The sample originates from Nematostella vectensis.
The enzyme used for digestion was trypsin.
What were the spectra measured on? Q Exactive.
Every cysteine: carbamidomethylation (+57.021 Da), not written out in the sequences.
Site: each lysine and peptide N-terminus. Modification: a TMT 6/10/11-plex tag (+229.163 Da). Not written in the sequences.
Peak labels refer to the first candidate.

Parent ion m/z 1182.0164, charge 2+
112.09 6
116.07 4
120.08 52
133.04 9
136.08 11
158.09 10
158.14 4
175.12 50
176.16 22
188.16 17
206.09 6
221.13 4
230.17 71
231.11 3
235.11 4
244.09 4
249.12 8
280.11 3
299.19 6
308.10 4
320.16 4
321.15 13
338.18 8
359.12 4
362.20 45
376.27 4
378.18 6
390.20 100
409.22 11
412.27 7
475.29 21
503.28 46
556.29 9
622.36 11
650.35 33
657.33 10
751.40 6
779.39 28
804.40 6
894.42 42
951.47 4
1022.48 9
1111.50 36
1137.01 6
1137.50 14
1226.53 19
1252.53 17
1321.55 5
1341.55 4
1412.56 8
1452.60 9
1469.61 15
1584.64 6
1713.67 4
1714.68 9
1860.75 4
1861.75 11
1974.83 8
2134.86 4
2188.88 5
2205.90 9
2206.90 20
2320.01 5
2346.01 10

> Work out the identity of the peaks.
b1+ = 390.20 | cleaved tag = 230.17 | imm. F = 120.08 | y1+ = 175.12 | b2+ = 503.28 | a1+ = 362.20 | b5+ = 894.42 | y8+ = 1111.50 | b3+ = 650.35 | b4+ = 779.39 | a2+ = 475.29 | y9+ = 1226.53 | b8+ = 1252.53 | y11+ = 1469.61 | b7+ = 1137.50 | y2-NH3+ = 321.15 | y3+ = 409.22 | a3+ = 622.36 | imm. Y = 136.08 | y1-NH3+ = 158.09 | y5+ = 657.33 | y4+ = 556.29 | y11-NH3+ = 1452.60 | imm. C(cam) = 133.04 | b6+ = 1022.48 | int. FT = 249.12 | y2+ = 338.18 | b9+ = 1412.56 | y12+ = 1584.64 | a4+ = 751.40 | y6+ = 804.40 | imm. R-NH3 = 112.09 | int. DQ = 244.09 | y10+ = 1341.55 | int. FT-CO = 221.13 | int. CF = 308.10 | y7+ = 951.47 | int. TFA = 320.16 | y13+ = 1713.67 | y14+ = 1860.75 | int. AY = 235.11 | int. DQD = 359.12 | int. CF-CO = 280.11 | int. FT-H2O = 231.11

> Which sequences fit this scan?
  CLFEDQDDCFFTFAYR - 99%

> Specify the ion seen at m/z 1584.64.
That peak, m/z 1584.64, is y12+: the last 12 residues (DQDDCFFTFAYR), charge 1+.